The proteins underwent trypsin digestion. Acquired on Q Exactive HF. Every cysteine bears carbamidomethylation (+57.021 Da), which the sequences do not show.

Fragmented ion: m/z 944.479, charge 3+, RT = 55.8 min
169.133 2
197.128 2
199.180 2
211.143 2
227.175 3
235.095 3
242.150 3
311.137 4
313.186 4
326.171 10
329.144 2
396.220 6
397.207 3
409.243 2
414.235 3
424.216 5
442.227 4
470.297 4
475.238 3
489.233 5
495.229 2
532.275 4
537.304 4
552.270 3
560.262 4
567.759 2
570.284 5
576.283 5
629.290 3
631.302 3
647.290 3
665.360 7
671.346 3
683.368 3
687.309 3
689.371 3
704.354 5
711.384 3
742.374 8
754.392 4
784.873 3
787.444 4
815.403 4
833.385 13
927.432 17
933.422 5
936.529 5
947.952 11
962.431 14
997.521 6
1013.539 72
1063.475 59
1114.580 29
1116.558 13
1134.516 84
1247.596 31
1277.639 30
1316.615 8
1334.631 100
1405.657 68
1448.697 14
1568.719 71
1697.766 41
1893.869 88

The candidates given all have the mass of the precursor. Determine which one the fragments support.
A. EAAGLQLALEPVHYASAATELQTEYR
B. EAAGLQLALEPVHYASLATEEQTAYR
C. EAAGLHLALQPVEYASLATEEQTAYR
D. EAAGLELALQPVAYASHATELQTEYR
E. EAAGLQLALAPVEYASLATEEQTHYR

E, that is, EAAGLQLALAPVEYASLATEEQTHYR.

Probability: 99%
Annotation: 475.238 [y3+] | 576.283 [y4+] | 833.385 [y6+] | 962.431 [y7+] | 1063.475 [y8+] | 1134.516 [y9+] | 567.759 [y9++] | 1247.596 [y10+] | 1334.631 [y11+] | 1405.657 [y12+] | 1568.719 [y13+] | 784.873 [y13++] | 1697.766 [y14+] | 1893.869 [y16+] | 329.144 [b4+] | 442.227 [b5+] | 570.284 [b6+] | 683.368 [b7+] | 687.309 [y5-NH3+] | 1316.615 [y11-H2O+] | 311.137 [b4-H2O+] | 424.216 [b5-H2O+] | 552.270 [b6-H2O+] | 665.360 [b7-H2O+] | 414.235 [a5+] | 169.133 [int PV-CO] | 197.128 [int PV] | 242.150 [int LQ] | 313.186 [int QLA] | 326.171 [int PVE] | 397.207 [int APVE] | 489.233 [int PVEY]
Likely co-fragmented peptide: LLFSM(+15.99)YTPEVQNWLK, 2+, precursor 942.98. Ions: 227.175 [b2+] | 787.444 [y6+] | 1013.539 [y8+] | 1114.580 [y9+] | 1277.639 [y10+]